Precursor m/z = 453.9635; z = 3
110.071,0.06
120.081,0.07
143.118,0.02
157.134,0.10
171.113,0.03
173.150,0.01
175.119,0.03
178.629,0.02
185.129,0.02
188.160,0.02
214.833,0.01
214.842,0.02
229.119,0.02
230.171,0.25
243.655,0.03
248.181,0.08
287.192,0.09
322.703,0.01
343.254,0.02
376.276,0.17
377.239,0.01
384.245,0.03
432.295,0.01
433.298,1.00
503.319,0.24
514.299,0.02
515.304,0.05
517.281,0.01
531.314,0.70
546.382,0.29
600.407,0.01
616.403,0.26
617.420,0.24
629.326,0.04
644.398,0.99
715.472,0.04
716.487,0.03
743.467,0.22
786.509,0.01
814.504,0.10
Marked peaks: y1 +K(tmt) = 376.276, y2 +G = 433.298, y3 +L = 546.382, y4 +A = 617.420, y5 +V = 716.487, b1 +(tmt)-G = 287.192, b2 +P = 384.245, b3 +F = 531.314, b4 +L = 644.398, b5 +V = 743.467, b6 +A = 814.504, a3 = 503.319, a4 = 616.403, a5 = 715.472, a6 = 786.509, VA-CO internal = 143.118, AL-CO internal = 157.134, VA internal = 171.113, AL internal = 185.129, immonium F = 120.081, whole tag = 230.171
Candidates:
1) (tmt)-GPFLVALGK(tmt) | near certain
Chemical formula: C60[13C]8H112N12[15N]2O14; Theoretical neutral mass: 1358.8692 Da; Bond coverage: 8 of 8; Protein's organism: Homo sapiens; Observed mass: 1358.869 Da; Order not fixed by the main ion series: none

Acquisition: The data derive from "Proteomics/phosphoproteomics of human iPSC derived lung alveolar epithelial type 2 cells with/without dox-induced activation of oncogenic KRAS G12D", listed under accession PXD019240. Organism: Homo sapiens. The sample: strain: iPSC line with NKX2-1 GFP and SFTPC tdTomato reporters; material: iPSC-derived alveolar epithelial type 2 cells; genotype: doxycycline-inducible KRAS G12D in AAVS1; extract: whole proteome; tmt mix: doxycycline vs vehicle. Protease: trypsin. Data acquired on Q Exactive HF-X. Multiply charged fragments may be listed at their singly charged m/z, since the data were charge-deconvoluted.